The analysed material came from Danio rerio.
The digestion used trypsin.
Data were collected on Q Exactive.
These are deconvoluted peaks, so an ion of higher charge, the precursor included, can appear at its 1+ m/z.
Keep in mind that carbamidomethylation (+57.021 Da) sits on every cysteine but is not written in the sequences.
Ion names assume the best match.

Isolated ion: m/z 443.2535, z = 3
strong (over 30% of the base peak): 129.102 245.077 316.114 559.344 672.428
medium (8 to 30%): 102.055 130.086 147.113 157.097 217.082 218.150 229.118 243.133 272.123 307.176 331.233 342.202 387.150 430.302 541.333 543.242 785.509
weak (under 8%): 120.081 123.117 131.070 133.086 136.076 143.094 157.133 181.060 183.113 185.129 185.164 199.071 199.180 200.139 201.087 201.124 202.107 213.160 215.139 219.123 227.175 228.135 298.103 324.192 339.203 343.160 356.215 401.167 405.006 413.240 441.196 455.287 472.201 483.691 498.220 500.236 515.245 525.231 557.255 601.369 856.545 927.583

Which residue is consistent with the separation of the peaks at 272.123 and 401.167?
Gap of 129.044 observed, consistent with residue mass 129.043 for glutamate (E).

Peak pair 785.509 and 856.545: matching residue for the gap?
Gap of 71.036 observed, consistent with residue mass 71.037 for alanine (A).

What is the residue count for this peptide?
Residues: 13.

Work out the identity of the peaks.
| m/z | ion |
|---|---|
| 147.113 | y1 |
| 218.150 | y2 |
| 331.233 | y3 |
| 430.302 | y4 |
| 559.344 | y5 |
| 672.428 | y6 |
| 785.509 | y7 |
| 856.545 | y8 |
| 927.583 | y9 |
| 157.097 | b2 |
| 272.123 | b3 |
| 401.167 | b4 |
| 472.201 | b5 |
| 543.242 | b6 |
| 130.086 | y1-NH3 |
| 200.139 | y2-H2O |
| 201.124 | y2-NH3 |
| 541.333 | y5-H2O |
| 455.287 | y9-H2O 2+ |
| 525.231 | b6-H2O |
| 129.102 | a2 |
| 515.245 | a6 |
| 157.133 | internal AI-CO |
| 185.129 | internal AI |
| 185.164 | internal VL-CO |
| 199.180 | internal II-CO |
| 201.087 | internal EA |
| 213.160 | internal VL |
| 215.139 | internal IE-CO |
| 217.082 | internal DE-CO |
| 227.175 | internal II |
| 229.118 | internal EV |
| 243.133 | internal IE |
| 245.077 | internal DE |
| 298.103 | internal DEA-H2O |
| 316.114 | internal DEA |
| 324.192 | internal IEV-H2O |
| 342.202 | internal IEV |
| 356.215 | internal IIE |
| 387.150 | internal DEAA |
| 413.240 | internal EVLA |
| 102.055 | Imm-E |

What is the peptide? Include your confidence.
#1 GVDEAAIIEVLAK (99%)

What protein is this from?
Annexin (anxa1b, Q804H1), residues 55 to 67; number of other genes with the same peptide: 1.

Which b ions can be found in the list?
b2, b3, b4, b5 and b6.

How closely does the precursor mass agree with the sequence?
theoretical_mz=443.2538; error=-0.6 ppm.

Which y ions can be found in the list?
y1, y2, y3, y4, y5, y6, y7, y8 and y9.